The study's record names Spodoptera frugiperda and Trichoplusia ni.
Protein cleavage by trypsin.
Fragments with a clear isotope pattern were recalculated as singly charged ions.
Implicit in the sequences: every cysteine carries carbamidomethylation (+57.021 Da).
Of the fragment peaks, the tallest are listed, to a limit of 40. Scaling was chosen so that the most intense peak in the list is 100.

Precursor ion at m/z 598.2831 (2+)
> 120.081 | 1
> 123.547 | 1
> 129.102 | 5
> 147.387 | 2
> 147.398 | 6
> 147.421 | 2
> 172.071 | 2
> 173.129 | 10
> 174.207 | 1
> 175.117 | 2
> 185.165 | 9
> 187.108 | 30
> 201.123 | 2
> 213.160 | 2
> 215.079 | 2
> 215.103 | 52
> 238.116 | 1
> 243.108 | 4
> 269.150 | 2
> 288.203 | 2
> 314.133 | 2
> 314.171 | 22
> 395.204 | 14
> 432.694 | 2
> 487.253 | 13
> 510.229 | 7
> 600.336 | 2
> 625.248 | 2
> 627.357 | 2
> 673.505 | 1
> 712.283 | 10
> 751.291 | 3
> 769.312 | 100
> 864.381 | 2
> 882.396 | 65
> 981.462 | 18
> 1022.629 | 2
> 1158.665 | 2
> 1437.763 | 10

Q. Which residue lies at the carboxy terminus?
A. R = arginine.

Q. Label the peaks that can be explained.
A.
m/z 175.117: y1
m/z 395.204: y3
m/z 510.229: y4
m/z 712.283: y6
m/z 769.312: y7
m/z 882.396: y8
m/z 981.462: y9
m/z 215.103: b2
m/z 314.171: b3
m/z 751.291: y7-H2O
m/z 864.381: y8-H2O
m/z 432.694: y8-H2O++
m/z 187.108: a2
m/z 185.165: int. VL-CO
m/z 213.160: int. VL

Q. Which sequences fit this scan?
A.
  DVVLGSDDYGR (prob. 99%)

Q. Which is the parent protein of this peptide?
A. Spectrin alpha chain isoform X1 (LOC118262349, A0A9R0DVP7, Spodoptera frugiperda), residues 279 to 289; it is shared, with other genes numbering 1.

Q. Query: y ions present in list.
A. y1, y3, y4, y6, y7, y8 and y9.

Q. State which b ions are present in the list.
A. b2 and b3.

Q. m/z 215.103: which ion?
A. The m/z 215.103 peak is b2, meaning the first 2 residues (DV), charge 1+.